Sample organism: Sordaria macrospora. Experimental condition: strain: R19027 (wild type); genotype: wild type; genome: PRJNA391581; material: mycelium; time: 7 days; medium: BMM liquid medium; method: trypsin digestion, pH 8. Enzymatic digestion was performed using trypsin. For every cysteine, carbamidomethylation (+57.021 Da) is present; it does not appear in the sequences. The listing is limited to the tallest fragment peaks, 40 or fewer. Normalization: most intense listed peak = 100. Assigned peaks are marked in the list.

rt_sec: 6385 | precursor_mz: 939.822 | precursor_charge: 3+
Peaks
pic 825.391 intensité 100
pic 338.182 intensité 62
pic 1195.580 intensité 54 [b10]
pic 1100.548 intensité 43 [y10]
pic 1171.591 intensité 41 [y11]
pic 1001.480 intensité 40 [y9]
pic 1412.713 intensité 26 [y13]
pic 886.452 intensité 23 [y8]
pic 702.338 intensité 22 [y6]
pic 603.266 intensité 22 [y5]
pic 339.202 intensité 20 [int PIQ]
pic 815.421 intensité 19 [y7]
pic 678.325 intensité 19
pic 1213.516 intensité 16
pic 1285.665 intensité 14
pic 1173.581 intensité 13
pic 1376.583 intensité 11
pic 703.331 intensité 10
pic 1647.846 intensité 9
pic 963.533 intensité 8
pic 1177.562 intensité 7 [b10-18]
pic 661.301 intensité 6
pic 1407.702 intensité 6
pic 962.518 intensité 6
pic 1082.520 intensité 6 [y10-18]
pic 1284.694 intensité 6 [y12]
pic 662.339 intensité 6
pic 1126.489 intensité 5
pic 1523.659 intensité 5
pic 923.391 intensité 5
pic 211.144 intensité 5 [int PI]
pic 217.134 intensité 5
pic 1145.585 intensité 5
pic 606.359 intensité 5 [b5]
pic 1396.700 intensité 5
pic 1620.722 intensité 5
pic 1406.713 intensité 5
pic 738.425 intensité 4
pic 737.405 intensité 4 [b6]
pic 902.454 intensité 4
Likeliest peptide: EIIHLMTDQNPIQIAVDAIVNCGPR - 99%
PTMs: only the fixed ones
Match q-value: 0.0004
Source protein: Small ribosomal subunit protein uS7 domain-containing protein (SMACR_08178, A0A8S8ZMV6)
Position in protein: 107-131
Protein's organism: Sordaria macrospora
Precursor neutral mass: 2816.444 Da
Termini: one end was not made by the enzyme